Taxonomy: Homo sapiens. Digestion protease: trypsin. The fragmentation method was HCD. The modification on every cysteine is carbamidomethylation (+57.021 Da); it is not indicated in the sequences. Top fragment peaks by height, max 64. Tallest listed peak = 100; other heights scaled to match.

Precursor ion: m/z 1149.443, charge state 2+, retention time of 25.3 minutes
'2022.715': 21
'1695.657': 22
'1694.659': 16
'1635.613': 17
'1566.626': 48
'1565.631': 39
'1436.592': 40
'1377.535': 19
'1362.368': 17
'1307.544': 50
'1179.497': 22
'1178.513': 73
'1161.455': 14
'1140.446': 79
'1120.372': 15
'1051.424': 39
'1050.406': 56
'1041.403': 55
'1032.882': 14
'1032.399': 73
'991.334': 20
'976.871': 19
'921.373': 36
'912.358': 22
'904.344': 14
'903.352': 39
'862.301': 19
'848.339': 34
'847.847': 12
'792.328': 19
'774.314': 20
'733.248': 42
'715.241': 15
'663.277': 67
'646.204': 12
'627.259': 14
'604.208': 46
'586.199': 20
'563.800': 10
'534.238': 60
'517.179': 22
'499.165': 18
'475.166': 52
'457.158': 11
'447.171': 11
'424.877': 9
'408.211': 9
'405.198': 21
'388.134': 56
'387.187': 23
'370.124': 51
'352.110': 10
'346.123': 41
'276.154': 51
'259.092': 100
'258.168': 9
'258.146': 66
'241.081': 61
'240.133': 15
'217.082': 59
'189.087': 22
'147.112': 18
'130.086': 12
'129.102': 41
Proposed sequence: SEEEEEEEEKEEEEEEEK
Probability correct: 0.99
Monoisotopic mass: 2296.8714 Da
Intensity explained: 89%
Cleavages seen: 16 of 17
Protein: Protein ATP1B4 (ATP1B4, Q9UN42)
Position in protein: 51-68
Fragment annotation: 129.102 is y1-H2O, 130.086 is y1-NH3, 147.112 is y1, 189.087 is a2, 217.082 is b2, 241.081 is EE-H2O internal, 258.146 is y2-H2O, 259.092 is EE internal, 276.154 is y2, 346.123 is b3, 370.124 is EEE-H2O internal, 387.187 is y3-H2O, 388.134 is EEE internal, 405.198 is y3, 447.171 is a4, 457.158 is b4-H2O, 475.166 is b4, 517.179 is EEEE internal, 534.238 is y4, 586.199 is b5-H2O, 604.208 is b5, 663.277 is y5, 715.241 is b6-H2O, 733.248 is b6, 774.314 is y6-H2O, 792.328 is y6, 847.847 is y13++, 862.301 is b7, 903.352 is y7-H2O, 904.344 is y7-NH3, 912.358 is y14++, 921.373 is y7, 976.871 is y15++, 991.334 is b8, 1032.399 is y8-H2O, 1032.882 is y16-NH3++, 1041.403 is y16++, 1050.406 is y8, 1120.372 is b9, 1140.446 is prec-H2O++, 1178.513 is y9, 1307.544 is y10, 1377.535 is b11, 1436.592 is y11, 1565.631 is y12, 1566.626 is y12 isotope, 1635.613 is b13, 1694.659 is y13, 1695.657 is y13 isotope, 2022.715 is b16